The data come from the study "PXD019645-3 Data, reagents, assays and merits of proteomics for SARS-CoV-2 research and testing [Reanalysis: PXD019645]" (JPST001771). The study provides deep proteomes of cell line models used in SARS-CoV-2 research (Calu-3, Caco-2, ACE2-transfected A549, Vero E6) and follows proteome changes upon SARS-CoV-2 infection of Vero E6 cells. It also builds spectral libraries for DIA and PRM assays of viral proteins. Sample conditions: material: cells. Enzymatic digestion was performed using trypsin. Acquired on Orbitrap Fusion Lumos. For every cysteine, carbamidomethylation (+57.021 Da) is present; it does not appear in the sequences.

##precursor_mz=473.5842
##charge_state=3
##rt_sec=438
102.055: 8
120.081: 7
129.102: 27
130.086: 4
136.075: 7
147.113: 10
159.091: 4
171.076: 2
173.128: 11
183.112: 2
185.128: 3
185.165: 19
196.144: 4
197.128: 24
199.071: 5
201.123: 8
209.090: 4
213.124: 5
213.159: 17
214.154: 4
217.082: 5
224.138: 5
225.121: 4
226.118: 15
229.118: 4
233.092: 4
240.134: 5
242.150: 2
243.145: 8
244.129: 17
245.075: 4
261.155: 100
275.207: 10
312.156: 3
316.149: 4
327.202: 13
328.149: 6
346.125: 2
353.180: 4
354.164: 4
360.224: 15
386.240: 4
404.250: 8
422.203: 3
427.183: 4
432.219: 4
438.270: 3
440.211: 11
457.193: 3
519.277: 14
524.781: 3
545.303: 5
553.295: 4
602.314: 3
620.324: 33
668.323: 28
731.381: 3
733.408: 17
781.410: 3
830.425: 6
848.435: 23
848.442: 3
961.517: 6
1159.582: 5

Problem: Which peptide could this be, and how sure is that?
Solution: QLESLDLTDEKK
Probability correct: 0.99
Runners-up: n/a

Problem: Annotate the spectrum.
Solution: imm(E) at 102.055; y1-18 at 129.102; y1-17 at 130.086; y1 at 147.113; a2 at 214.154; b2-18 at 224.138; b2-17 at 225.121; b2 at 242.150; y2 at 275.207; internal SLD at 316.149; internal TDE at 346.125; b3-18 at 353.180; b3-17 at 354.164; y3-18 at 386.240; y3 at 404.250; b4-18 at 440.211; y4 at 519.277; y9^2 at 524.781; b5-18 at 553.295; y5-18 at 602.314; y5 at 620.324; b6-18 at 668.323; y6 at 733.408; b7-18 at 781.410; y7-18 at 830.425; y7 at 848.435; y8 at 961.517; y10-18 at 1159.582

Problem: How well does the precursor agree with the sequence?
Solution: Computed m/z 473.5840, giving +0.5 ppm error.